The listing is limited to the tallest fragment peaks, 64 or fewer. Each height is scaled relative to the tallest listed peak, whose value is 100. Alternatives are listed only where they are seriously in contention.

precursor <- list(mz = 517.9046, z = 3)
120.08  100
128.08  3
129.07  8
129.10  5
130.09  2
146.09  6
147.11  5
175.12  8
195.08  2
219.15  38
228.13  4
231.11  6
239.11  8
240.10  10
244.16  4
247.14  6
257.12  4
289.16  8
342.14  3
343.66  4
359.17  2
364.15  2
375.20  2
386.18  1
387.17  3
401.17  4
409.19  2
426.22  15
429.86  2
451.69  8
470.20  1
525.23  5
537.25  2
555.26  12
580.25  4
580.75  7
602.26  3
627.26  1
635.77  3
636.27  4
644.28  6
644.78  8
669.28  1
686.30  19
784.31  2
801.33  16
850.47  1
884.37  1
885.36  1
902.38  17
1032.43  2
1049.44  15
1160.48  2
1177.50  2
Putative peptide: FVQQFTDMEHNR (99%)
Chemical formula: C67H98N20O21S; Protein match: Fatty acid synthase (FASN, P49327); Position in protein: 2371-2382; Protein's organism: Homo sapiens; Observed mass: 1550.692 Da; Termini: one end was not made by the enzyme; Residues the ladder does not order: F1-V2
Peak assignments: 120.08 [Imm-F] | 219.15 [a2] | 686.30 [y5] | 902.38 [y7] | 801.33 [y6] | 426.22 [y3] | 1049.44 [y8] | 555.26 [y4] | 289.16 [y2] | 644.78 [y10-NH3++] | 175.12 [y1] | 451.69 [y7++] | 580.75 [y9-NH3++] | 644.28 [y10-H2O++] | 247.14 [b2] | 525.23 [y8++] | 401.17 [y6++] | 580.25 [y9-H2O++] | 257.12 [int. QQ] | 228.13 [int. VQ] | 343.66 [y5++] | 364.15 [int. FTD] | 784.31 [y6-NH3] | 375.20 [b3] | 1177.50 [y9] | 1160.48 [y9-NH3] | 537.25 [y4-H2O] | 409.19 [y3-NH3] | 1032.43 [y8-NH3] | 669.28 [y5-NH3] | 885.36 [y7-NH3] | 884.37 [y7-H2O]

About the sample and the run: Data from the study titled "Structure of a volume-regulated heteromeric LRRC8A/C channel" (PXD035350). The study's record names Homo sapiens and Mus musculus. Digestion was done with trypsin. Data were collected on Orbitrap Exploris 480.